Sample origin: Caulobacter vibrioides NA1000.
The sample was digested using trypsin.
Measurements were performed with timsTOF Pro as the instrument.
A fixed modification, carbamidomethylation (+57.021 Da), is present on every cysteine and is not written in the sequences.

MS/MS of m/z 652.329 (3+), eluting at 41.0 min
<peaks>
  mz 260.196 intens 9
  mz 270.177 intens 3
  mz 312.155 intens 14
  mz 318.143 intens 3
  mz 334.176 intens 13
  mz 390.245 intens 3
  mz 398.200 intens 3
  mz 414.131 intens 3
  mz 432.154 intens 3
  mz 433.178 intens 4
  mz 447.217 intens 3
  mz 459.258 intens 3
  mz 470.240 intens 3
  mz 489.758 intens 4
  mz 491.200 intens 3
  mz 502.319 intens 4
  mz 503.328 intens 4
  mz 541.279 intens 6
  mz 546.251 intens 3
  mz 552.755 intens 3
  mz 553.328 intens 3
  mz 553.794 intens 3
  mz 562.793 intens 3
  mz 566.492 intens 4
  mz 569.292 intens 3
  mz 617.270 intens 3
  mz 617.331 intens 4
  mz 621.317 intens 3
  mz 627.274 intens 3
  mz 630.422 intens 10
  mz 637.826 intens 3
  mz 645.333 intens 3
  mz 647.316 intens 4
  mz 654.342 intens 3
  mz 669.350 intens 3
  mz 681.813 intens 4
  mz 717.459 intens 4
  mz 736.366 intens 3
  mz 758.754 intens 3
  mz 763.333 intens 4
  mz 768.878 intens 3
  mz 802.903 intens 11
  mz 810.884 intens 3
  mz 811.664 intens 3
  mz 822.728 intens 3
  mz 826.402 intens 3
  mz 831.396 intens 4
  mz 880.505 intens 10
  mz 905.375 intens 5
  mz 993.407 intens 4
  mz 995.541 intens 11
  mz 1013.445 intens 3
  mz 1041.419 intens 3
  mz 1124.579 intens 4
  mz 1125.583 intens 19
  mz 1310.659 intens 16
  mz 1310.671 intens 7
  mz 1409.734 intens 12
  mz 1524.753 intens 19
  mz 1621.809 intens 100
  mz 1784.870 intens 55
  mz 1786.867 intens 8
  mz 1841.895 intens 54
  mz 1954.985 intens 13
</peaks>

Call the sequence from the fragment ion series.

For precursor m/z 652.329 and charge 3+: neutral mass 1953.965 Da.

y ions in order from the C-terminus, measured from water plus a proton (19.018):
y2 260.196: +241.178 = a gap that may be K + L/I (this step gives no order)
y4 502.319: +242.123 = a gap that may be E + L/I, or K + N (this step gives no order)
y5 630.422: +128.103 = K
y6 717.459: +87.037 = S
y7 880.505: +163.046 = Y
y8 995.541: +115.036 = D
y9 1124.579: +129.038 = E
y10 1310.659: +186.080 = W
y11 1409.734: +99.075 = V
y12 1524.753: +115.019 = D
y13 1621.809: +97.056 = P
y14 1784.870: +163.061 = Y
y15 1841.895: +57.025 = G
Between the last y ion and the whole peptide (MH+): 113.08 = L/I

From the N-terminus, the b series, with one proton (1.007) as its origin:
b 334.176: +333.169 = a gap, not read here
b 546.251: +212.075 = a gap that may be D + P (this step gives no order)
b 645.333: +99.082 = V
b 831.396: +186.063 = W

The steps fix LGYPDVWEDYSK[242.123 Da][241.178 Da], where a mass stands for residues that they leave open. L stands for leucine or isoleucine, which have the same mass.

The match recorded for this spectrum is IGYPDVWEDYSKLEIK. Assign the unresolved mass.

- LE: calculated 242.127, observed 242.123
- IK: calculated 241.179, observed 241.178
The peptide's calculated mass is 1953.972 Da.

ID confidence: 99%
Fragment ions: 260.196 [y2], 312.155 [int(PDV)], 318.143 [int(GYP)], 334.176 [b3], 489.758 [y8-NH3++], 502.319 [y4], 546.251 [b5], 553.794 [y9-H2O++], 562.793 [y9++], 617.331 [a6], 627.274 [int(PDVWE)], 630.422 [y5], 645.333 [b6], 647.316 [y10-NH3++], 717.459 [y6], 802.903 [y13-NH3++], 831.396 [b7], 880.505 [y7], 995.541 [y8], 1124.579 [y9], 1310.659 [y10], 1409.734 [y11], 1524.753 [y12], 1621.809 [y13], 1784.870 [y14], 1841.895 [y15], 1954.985 [p]